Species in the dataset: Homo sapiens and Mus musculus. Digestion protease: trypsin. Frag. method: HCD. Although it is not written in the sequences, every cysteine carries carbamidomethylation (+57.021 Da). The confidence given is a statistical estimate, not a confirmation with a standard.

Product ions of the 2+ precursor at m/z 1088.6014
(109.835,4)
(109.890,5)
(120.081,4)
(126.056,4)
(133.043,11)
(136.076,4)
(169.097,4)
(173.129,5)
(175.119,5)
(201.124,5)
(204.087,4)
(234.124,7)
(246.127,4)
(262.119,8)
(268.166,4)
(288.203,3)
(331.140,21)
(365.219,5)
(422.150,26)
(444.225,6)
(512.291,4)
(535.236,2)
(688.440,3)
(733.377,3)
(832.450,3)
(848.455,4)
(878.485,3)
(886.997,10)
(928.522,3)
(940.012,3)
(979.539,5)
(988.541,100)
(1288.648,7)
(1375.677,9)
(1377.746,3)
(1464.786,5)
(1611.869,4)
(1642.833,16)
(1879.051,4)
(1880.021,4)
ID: SLPPGLFSTSAN[HexNAc]LSTLVLR (prob. 0.65); else SLPPGLFSTS[HexNAc]ANLSTLVLR (prob. 0.10); else SLPPGLFST[HexNAc]SANLSTLVLR (prob. 0.05)
Same sequence; the site is what is uncertain.
Protein match: Leucine-rich HEV glycoprotein (Lrg1, Q91XL1)
Residues: 123-141
Peak labels, assuming the first:
988.541 → y_17^2
1375.677 → b_12
979.539 → y_17-18^2
173.129 → a_2
175.119 → y_1
365.219 → int. LPPG
201.124 → b_2
1464.786 → y_12
512.291 → int. PPGLF
120.081 → imm F
1879.051 → y_16
1611.869 → y_13
268.166 → int. PGL
940.012 → y_16^2
1377.746 → y_11
288.203 → y_2
688.440 → y_6